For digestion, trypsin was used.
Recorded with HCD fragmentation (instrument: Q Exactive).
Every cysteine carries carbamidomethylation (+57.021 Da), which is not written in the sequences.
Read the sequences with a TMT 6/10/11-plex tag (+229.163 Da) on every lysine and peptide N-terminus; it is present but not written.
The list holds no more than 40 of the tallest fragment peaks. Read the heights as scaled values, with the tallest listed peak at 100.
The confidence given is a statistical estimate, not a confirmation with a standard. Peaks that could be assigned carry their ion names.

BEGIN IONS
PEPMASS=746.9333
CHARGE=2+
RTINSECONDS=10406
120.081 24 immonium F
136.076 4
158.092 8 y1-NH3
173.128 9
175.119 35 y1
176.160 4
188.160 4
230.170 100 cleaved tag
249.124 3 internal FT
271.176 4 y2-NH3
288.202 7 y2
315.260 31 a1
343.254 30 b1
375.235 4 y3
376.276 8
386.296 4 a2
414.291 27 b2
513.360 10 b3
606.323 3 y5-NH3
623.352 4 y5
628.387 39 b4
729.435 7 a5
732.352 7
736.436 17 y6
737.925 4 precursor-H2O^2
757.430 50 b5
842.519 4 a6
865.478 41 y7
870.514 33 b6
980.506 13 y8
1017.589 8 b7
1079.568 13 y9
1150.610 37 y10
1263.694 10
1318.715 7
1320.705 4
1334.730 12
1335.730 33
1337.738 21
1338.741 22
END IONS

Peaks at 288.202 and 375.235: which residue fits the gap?
Here the gap is 87.033, a match for serine (S) with its residue mass of 87.032.

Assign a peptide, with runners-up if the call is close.
* IAVDELFTSLR - 99%